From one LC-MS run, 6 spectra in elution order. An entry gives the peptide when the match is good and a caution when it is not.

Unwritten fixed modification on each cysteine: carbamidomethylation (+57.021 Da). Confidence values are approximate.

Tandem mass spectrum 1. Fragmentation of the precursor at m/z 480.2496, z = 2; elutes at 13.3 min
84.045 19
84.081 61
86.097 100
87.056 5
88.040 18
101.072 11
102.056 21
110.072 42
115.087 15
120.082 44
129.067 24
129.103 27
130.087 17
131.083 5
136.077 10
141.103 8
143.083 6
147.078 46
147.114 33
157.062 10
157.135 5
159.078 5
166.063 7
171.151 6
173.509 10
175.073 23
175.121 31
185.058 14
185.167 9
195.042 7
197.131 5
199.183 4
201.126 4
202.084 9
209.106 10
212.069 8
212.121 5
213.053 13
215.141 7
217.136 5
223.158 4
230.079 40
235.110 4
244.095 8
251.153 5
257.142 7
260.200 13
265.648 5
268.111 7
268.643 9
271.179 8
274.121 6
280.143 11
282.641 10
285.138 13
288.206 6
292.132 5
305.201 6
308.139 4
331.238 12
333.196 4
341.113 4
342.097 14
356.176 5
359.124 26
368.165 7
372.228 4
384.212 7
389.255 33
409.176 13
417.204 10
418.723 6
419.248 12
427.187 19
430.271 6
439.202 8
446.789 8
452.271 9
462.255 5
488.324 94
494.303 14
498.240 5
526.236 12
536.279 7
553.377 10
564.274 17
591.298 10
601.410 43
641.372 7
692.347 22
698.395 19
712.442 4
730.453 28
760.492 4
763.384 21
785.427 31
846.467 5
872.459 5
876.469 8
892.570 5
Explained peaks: 84.081 is imm(K-NH3) | 86.097 is imm(L/I) | 120.082 is imm(F) | 129.103 is y1-H2O | 130.087 is y1-NH3 | 136.077 is imm(Y) | 147.078 is a2 | 147.114 is y1 | 157.062 is b2-H2O | 175.073 is b2 | 244.095 is b3-H2O | 260.200 is y2 | 274.121 is int SGF-H2O | 292.132 is int SGF | 331.238 is y3 | 368.165 is int GFY | 384.212 is y7-H2O 2+ | 439.202 is int GFYA | 494.303 is y4 | 641.372 is y5 | 698.395 is y6 | 785.427 is y7 | 872.459 is y8
Rank 1: SSSGFYAIK - secure, 99%
Chemical formula: C44H66N10O14; Calculated mass: 958.4760 Da; Precursor error: +9.0 ppm; Organism: Saccharomyces cerevisiae
Probable second peptide in the scan: DNEIVTIR [z=2] - 175.121 is y1 | 230.079 is b2 | 288.206 is y2 | 359.124 is b3 | 389.255 is y3 | 488.324 is y4 | 601.410 is y5 | 730.453 is y6

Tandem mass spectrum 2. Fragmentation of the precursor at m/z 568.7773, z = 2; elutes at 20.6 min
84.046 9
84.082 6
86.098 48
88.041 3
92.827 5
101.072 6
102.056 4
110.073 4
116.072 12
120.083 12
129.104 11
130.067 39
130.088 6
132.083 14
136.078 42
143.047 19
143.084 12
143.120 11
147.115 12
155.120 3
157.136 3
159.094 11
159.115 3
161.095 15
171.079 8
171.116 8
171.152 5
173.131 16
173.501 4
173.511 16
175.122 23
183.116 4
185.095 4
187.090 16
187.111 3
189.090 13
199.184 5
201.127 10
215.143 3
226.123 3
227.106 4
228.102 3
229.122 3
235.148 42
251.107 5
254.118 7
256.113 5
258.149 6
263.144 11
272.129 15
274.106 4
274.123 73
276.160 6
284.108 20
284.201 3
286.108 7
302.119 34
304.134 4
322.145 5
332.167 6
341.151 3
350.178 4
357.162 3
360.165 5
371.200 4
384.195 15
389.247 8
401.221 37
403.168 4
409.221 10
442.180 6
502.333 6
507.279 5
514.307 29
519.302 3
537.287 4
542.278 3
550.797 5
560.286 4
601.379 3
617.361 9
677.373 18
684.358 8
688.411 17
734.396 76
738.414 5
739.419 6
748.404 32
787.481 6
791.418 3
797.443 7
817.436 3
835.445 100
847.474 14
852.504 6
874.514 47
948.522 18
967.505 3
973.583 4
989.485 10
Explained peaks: 84.046 is imm(E-H2O) | 86.098 is imm(L/I) | 88.041 is a1 | 102.056 is imm(E) | 136.078 is imm(Y) | 159.094 is imm(W) | 175.122 is y1 | 227.106 is int PE | 274.123 is a2 | 284.108 is b2-H2O | 302.119 is b2 | 304.134 is int TGY-H2O | 322.145 is int TGY | 384.195 is y3-NH3 | 401.221 is y3 | 403.168 is b3 | 409.221 is y7-H2O 2+ | 442.180 is b4-H2O | 514.307 is y4 | 677.373 is y5 | 734.396 is y6 | 817.436 is y7-H2O | 835.445 is y7
Rank 1: DWTGYLPER - secure, 99%
Chemical formula: C52H73N13O16; Calculated mass: 1135.5298 Da; Precursor error: +9.0 ppm; Organism: Saccharomyces cerevisiae

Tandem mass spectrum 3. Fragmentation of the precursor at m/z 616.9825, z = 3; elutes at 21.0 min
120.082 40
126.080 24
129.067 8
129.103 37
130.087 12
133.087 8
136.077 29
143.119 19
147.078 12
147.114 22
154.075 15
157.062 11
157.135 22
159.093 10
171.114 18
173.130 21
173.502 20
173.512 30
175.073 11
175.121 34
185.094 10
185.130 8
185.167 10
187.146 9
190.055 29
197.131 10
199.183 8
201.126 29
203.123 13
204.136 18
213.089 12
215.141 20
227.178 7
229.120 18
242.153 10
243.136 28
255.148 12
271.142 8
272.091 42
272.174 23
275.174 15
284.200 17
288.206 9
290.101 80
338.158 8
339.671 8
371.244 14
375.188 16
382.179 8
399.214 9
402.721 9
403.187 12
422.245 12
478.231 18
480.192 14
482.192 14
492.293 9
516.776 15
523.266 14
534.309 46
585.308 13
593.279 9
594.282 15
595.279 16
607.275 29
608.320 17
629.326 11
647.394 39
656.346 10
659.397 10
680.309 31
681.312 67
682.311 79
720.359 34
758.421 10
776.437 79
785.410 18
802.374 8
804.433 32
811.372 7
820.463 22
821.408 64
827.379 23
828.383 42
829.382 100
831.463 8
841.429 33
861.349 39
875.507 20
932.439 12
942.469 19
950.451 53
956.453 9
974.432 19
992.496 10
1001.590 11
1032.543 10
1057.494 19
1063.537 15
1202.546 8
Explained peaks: 136.077 is imm(Y) | 175.121 is y1 | 190.055 is b1 | 255.148 is y2-NH3 | 272.174 is y2 | 371.244 is y3 | 534.309 is y4 | 647.394 is y5 | 758.421 is y6-H2O | 776.437 is y6 | 861.349 is b7 | 875.507 is y7 | 974.432 is b8 | 1202.546 is b10
Rank 1: (ac)-M(ox)ENDKGQLVELYVPR - secure, 99%
Chemical formula: C80H129N21O27S; Calculated mass: 1847.9087 Da; Precursor error: +9.1 ppm
Probable second peptide in the scan: GLLETIESSER [z=2] - 171.114 is b2 | 284.200 is b3 | 478.231 is y4 | 607.275 is y5 | 720.359 is y6 | 821.408 is y7 | 950.451 is y8 | 1063.537 is y9

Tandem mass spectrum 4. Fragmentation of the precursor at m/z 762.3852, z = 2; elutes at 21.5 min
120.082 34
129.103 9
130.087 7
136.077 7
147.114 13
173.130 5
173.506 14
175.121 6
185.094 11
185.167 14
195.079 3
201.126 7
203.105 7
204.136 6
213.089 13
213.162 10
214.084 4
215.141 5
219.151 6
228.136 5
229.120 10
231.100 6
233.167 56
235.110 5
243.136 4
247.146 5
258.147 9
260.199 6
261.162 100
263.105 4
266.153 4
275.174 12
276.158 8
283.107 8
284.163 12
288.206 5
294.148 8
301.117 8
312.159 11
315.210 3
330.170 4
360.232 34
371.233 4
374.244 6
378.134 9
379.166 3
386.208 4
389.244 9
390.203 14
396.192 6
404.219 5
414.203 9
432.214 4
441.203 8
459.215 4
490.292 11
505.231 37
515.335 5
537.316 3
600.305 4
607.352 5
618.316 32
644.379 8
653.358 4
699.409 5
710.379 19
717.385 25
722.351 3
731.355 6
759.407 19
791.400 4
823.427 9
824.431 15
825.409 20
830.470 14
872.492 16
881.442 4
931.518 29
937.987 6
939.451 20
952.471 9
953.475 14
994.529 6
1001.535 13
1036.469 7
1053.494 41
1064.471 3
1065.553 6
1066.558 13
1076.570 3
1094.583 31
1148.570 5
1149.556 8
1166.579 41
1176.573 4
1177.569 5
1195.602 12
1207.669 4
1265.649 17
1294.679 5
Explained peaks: 120.082 is imm(F) | 129.103 is y1-H2O | 130.087 is y1-NH3 | 147.114 is y1 | 203.105 is a2 | 213.089 is b2-H2O | 231.100 is b2 | 260.199 is y2 | 312.159 is b3-H2O | 330.170 is b3 | 371.233 is y3-H2O | 389.244 is y3 | 441.203 is b4-H2O | 459.215 is b4 | 607.352 is y5 | 823.427 is y7 | 952.471 is y8 | 1065.553 is y9 | 1177.569 is y10-NH3
Rank 1: ETVELESEAFELK - probable, 90%
Chemical formula: C67H106N14O26; Calculated mass: 1522.7403 Da; Precursor error: +10.2 ppm; Organism: Saccharomyces cerevisiae

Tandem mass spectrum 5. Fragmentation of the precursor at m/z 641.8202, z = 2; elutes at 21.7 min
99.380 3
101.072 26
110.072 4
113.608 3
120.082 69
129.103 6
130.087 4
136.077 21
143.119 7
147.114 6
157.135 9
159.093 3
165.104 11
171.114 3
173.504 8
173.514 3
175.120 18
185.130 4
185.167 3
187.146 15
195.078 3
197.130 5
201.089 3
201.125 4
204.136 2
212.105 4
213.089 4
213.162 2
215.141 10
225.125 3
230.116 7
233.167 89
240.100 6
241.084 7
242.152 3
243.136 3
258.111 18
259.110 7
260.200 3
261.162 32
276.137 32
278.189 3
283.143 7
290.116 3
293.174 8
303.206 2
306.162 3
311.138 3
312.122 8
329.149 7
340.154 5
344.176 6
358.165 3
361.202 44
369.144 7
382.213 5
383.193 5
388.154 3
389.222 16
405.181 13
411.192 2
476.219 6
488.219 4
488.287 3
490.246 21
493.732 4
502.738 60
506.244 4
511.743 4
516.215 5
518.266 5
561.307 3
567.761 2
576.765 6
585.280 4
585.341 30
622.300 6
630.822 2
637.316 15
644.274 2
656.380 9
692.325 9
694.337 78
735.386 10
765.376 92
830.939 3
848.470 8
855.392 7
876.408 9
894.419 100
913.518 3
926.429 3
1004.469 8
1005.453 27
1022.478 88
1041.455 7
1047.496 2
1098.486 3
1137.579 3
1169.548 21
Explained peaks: 101.072 is imm(Q) | 120.082 is imm(F) | 159.093 is imm(W) | 175.120 is y1 | 201.089 is int EA | 230.116 is int QE-CO | 233.167 is a2 | 240.100 is int QE-H2O | 258.111 is int QE | 261.162 is b2 | 276.137 is int FQ | 311.138 is int QEA-H2O | 329.149 is int QEA | 344.176 is y2-NH3 | 361.202 is y2 | 383.193 is y6 2+ | 389.222 is b3 | 405.181 is int FQE | 476.219 is int FQEA | 490.246 is y3 | 502.738 is y8-H2O 2+ | 511.743 is y8 2+ | 518.266 is b4 | 576.765 is y9-NH3 2+ | 585.280 is y9 2+ | 637.316 is y4 | 694.337 is y5 | 765.376 is y6 | 876.408 is y7-H2O | 894.419 is y7 | 1004.469 is y8-H2O | 1005.453 is y8-NH3 | 1022.478 is y8 | 1169.548 is y9
Rank 1: IFQEAGFEWR - secure, 99%
Chemical formula: C61H83N15O16; Calculated mass: 1281.6142 Da; Precursor error: +9.1 ppm; Organism: Saccharomyces cerevisiae
Probable second peptide in the scan: ELDAYWAEMR [z=2] - 243.136 is b2 | 306.162 is y2 | 358.165 is b3 | 506.244 is y4 | 692.325 is y5 | 855.392 is y6 | 926.429 is y7 | 1041.455 is y8

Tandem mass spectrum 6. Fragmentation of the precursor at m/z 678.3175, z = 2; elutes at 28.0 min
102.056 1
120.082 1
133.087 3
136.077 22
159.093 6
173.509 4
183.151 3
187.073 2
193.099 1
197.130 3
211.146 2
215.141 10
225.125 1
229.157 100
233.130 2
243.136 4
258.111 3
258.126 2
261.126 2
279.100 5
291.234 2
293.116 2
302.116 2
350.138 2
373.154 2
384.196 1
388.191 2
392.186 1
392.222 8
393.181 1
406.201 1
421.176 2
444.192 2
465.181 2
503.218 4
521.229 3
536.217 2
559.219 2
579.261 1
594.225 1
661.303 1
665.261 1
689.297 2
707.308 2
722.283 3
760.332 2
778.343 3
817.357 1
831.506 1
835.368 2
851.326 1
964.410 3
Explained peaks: 102.056 is a1 | 136.077 is imm(Y) | 187.073 is int AD | 215.141 is int EI-CO | 225.125 is int EI-H2O | 229.157 is y2-NH3 | 243.136 is int EI | 258.111 is int GAE | 293.116 is b2 | 350.138 is b3 | 421.176 is b4
Rank 1: EYGAEINADM(ox)VK - favoured, 80%

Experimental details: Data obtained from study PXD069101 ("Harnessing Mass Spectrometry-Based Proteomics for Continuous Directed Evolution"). This sample is of Saccharomyces cerevisiae origin. Yeast OrthoRep populations carrying the Arabidopsis methionine synthases AtMS1 or AtMS2 were continuously evolved under rising selenomethionine in methionine-free medium. Label-free untargeted proteomics compared evolved with unevolved (starter) populations of each enzyme to assess target enzyme abundance and host methionine metabolic adaptation. The sample: method: nano C18 LC, Orbitrap Fusion DDA, label-free. Digestion protease: trypsin. Fragmentation: HCD.